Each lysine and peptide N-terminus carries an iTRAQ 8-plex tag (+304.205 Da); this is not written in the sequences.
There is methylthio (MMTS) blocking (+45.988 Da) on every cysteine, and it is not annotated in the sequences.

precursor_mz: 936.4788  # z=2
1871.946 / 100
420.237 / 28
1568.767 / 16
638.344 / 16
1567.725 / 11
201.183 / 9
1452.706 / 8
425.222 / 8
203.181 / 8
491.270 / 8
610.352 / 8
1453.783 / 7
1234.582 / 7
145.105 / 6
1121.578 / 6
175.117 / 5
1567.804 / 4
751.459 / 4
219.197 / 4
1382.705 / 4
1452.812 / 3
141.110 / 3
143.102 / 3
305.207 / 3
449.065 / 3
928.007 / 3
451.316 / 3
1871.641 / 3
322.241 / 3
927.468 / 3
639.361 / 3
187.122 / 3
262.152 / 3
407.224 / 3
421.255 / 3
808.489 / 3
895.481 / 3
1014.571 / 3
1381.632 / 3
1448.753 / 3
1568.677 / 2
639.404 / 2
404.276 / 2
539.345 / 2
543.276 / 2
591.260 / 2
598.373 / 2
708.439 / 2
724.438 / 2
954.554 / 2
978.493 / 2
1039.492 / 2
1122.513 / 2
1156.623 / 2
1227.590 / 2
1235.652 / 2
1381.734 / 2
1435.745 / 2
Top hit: DAFLGSFLYEYSR (firm, 99%)
Modifications: only the fixed ones; Precursor error: +1.2 ppm; Explained intensity: 53%; Cleavages seen: 7 of 12; Protein: Albumin (ALB, P02769); Taxon: Bos taurus; Observed mass: 1870.943 Da
Matched peaks:
- 175.117: y1
- 262.152: y2
- 420.237: b1
- 425.222: y3
- 491.270: b2
- 610.352: a3
- 638.344: b3
- 895.481: b6
- 927.468: parent-18^2+
- 1452.706: y12
- 1871.946: parent

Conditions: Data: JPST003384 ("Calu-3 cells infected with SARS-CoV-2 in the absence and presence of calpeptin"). The sample material stems from Homo sapiens. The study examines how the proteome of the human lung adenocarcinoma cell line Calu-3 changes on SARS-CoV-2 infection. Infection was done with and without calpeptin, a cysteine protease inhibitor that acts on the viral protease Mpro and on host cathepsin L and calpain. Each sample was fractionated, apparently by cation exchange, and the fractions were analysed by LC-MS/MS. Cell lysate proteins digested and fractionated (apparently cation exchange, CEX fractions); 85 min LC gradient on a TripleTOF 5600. Sample conditions: strain: Calu-3; material: cells. Enzyme: trypsin. For these measurements the instrument was TripleTOF 5600.